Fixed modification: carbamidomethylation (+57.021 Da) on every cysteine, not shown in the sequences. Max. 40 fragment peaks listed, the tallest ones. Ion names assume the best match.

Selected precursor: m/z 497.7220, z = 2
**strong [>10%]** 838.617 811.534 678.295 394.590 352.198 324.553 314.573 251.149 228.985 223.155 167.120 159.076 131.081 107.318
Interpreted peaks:
678.30  y_6
159.08  b_2 +AS
131.08  a_2
ID: ASSAEEDGTK (confidence 0.60) / another sequence or form (confidence 0.40)
Precursor neutral mass: 993.429 Da

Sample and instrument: Conditions of this sample: organism: Arabidopsis thaliana; strain: Columbia; material: leaf apoplastic fluid; genotype: wild type; extract: Lys-C/trypsin digest. Proteins were digested with trypsin. Measured on Q Exactive (HCD).